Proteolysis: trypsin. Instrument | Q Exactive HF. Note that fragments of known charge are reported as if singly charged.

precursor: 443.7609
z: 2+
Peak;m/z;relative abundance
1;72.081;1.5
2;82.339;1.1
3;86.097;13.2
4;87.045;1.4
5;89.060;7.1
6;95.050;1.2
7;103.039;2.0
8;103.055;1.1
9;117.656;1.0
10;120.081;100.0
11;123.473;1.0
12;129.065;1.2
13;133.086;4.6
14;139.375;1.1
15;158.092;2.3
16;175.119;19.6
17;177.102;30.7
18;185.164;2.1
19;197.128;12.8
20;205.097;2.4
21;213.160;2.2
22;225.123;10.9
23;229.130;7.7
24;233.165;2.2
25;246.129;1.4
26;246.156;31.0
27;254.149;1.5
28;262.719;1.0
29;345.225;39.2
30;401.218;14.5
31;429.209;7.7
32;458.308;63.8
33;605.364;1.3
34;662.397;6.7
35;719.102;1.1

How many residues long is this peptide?
8 residues.

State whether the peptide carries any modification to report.
Yes, report cyclisation to pyroglutamate on the N-terminus.

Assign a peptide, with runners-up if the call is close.
(pyro)-QLGFLVAR (99%)

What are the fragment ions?
y1 (175.12), y2 (246.16), y3 (345.23), y4 (458.31), y6 (662.40), b2 (225.12), b4 (429.21), y1-NH3 (158.09), y2-NH3 (229.13), a2 (197.13), a3 (254.15), a4 (401.22), GF-CO internal (177.10), LV-CO internal (185.16), GF internal (205.10), LV internal (213.16), Imm-V (72.08), Imm-L/I (86.10), Imm-F (120.08)

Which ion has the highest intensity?
The ion at m/z 120.081 is Imm-F, corresponding to the immonium ion of phenylalanine.